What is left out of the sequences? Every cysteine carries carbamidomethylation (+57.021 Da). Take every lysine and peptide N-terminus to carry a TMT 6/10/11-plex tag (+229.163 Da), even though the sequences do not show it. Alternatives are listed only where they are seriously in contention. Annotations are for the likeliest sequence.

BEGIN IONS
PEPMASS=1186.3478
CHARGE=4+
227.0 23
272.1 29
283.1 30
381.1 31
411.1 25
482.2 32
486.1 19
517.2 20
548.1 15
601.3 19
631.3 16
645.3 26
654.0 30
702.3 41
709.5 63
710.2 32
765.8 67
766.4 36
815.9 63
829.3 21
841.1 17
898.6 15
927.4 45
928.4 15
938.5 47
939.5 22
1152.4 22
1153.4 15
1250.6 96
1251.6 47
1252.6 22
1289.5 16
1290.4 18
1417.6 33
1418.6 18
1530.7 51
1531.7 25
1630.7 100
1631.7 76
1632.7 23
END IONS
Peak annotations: -
Top candidate: no peptide assigned
Precursor neutral mass: 4741.362 Da

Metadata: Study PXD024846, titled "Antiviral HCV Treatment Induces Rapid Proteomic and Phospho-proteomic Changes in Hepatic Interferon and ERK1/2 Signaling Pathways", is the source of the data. Material from Homo sapiens was analysed. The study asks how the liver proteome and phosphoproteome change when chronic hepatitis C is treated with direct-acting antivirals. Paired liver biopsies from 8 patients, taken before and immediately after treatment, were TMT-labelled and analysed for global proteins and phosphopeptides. Run on Orbitrap Fusion. Fragment m/z values are accurate only to about 0.5.